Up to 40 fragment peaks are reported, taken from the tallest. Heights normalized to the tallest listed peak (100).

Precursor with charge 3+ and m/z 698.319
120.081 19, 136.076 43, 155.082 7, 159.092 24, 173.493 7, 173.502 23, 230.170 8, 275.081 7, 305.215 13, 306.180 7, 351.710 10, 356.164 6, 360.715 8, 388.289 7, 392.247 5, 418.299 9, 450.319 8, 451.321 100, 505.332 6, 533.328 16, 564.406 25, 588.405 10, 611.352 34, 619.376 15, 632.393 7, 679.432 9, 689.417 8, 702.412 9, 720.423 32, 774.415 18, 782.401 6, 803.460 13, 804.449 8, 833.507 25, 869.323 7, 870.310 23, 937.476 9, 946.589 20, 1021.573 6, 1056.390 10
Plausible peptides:
1. [+304.2071]-LDVGN[+0.9840]FSWGSEC[+57.0215]C[+57.0215]TR 0.80
2. something else 0.20
Observed mass: 2091.935 Da
Peak assignments:
120.081 19 = immonium F, 136.076 43 = ?, 155.082 7 = ?, 159.092 24 = immonium W, 173.493 7 = ?, 173.502 23 = ?, 230.170 8 = ?, 275.081 7 = ?, 305.215 13 = whole tag, 306.180 7 = ?, 351.710 10 = ?, 356.164 6 = ?, 360.715 8 = ?, 388.289 7 = ?, 392.247 5 = ?, 418.299 9 = b1, 450.319 8 = ?, 451.321 100 = ?, 505.332 6 = a2, 533.328 16 = b2, 564.406 25 = ?, 588.405 10 = ?, 611.352 34 = ?, 619.376 15 = ?, 632.393 7 = b3, 679.432 9 = ?, 689.417 8 = b4, 702.412 9 = ?, 720.423 32 = ?, 774.415 18 = ?, 782.401 6 = ?, 803.460 13 = ?, 804.449 8 = b5, 833.507 25 = ?, 869.323 7 = y7, 870.310 23 = ?, 937.476 9 = ?, 946.589 20 = ?, 1021.573 6 = ?, 1056.390 10 = ?

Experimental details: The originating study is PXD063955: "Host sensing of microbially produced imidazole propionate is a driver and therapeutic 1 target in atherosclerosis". The sample was prepared from Mus musculus. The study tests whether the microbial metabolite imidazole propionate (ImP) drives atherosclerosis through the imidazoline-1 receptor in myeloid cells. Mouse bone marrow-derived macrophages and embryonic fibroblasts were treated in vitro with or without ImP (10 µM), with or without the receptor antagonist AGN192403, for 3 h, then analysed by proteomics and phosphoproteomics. Protease used: trypsin. Run on Orbitrap Fusion, fragmented with HCD.